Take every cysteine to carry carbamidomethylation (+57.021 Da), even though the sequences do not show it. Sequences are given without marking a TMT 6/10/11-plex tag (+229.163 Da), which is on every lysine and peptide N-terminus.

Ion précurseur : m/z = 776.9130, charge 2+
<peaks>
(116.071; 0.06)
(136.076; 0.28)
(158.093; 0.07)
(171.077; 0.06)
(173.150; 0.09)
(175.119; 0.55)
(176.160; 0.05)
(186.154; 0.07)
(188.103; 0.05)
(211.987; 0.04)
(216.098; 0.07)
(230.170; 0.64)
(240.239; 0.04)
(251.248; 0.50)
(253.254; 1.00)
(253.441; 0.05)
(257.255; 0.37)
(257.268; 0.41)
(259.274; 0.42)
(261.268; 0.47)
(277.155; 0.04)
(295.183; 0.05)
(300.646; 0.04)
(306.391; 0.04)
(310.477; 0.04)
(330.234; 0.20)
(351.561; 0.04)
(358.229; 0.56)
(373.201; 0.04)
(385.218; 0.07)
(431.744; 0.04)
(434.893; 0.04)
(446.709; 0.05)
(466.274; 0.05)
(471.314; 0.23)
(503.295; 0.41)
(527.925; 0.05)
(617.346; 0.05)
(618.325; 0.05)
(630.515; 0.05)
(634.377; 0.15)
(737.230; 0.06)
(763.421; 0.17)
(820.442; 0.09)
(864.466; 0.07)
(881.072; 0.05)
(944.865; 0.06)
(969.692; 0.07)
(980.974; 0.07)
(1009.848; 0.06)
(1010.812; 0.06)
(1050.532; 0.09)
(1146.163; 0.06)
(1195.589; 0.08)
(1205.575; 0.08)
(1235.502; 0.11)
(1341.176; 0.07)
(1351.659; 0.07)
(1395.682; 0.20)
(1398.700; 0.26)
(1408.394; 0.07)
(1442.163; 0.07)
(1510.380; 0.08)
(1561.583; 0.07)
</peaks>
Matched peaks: 175.119 [y1 +R] | 503.295 [y4 +TNL] | 618.325 [y5 +D] | 1195.589 [y10] | 358.229 [b1 +Q] | 471.314 [b2 +L] | 634.377 [b3 +Y] | 763.421 [b4 +E] | 864.466 [b5 +T] | 1050.532 [b7 +AD] | 158.093 [y1-NH3] | 385.218 [y3-NH3] | 617.346 [b3-NH3] | 330.234 [a1] | 136.076 [immonium Y] | 230.170 [cleaved tag]
Sequence: QLYETADTNLR, secure, 99%
Modified residues: only the fixed ones | Chemical formula: C64[13C]4H110N17[15N]O23 | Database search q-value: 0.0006 | Species: Mytilus galloprovincialis | Neutral mass: 1551.811 Da

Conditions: The sample material stems from Mytilus galloprovincialis. The protease used was trypsin. Acquired on LTQ Orbitrap Elite.